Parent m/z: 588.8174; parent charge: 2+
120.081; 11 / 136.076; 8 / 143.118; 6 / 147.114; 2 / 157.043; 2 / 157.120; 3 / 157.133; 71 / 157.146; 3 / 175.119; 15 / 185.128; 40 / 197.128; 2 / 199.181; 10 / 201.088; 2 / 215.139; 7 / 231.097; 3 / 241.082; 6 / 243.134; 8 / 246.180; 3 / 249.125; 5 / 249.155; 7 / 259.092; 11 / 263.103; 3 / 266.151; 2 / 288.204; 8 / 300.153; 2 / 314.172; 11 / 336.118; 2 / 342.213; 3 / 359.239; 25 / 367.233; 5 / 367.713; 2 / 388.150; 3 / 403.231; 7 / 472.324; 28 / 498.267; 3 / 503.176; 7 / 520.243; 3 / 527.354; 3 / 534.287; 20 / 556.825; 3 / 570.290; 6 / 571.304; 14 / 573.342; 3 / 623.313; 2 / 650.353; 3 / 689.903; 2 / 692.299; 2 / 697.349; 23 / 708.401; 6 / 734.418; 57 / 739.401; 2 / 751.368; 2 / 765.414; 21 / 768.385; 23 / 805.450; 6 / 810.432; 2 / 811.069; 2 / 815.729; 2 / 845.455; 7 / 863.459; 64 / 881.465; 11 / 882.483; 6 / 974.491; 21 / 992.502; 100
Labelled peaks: {"y8+": 992.502, "a2+": 157.133, "y7+": 863.459, "y6+": 734.418, "b2+": 185.128, "y4+": 472.324, "y3+": 359.239, "y8-H2O+": 974.491, "y1+": 175.119, "immonium F": 120.081, "b3+": 314.172, "int(Q[+0.9840]E)": 259.092, "int(LQ[+0.9840])": 243.134, "y2+": 288.204, "int(LQ[+0.9840]-CO)": 215.139, "y7-H2O+": 845.455, "int(Q[+0.9840]E-H2O)": 241.082, "int(Q[+0.9840]E-CO)": 231.097, "int(FD)": 263.103, "y3-NH3+": 342.213, "y6++": 367.713, "int(DLA)": 300.153}
Possible sequences: {"ALQ[+0.9840]EFDLALR": "secure"}
Mass error: +1.4 ppm; Protein's organism: Homo sapiens; Precursor neutral mass: 1175.620 Da; Order not shown by the fragments: A1-L2, F5-D6

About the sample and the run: The sample was sourced from Homo sapiens. Conditions of this sample: run type: fraction series; strain: HEK293; material: cells; fraction: 08. The digestion used trypsin. Fragmentation = HCD.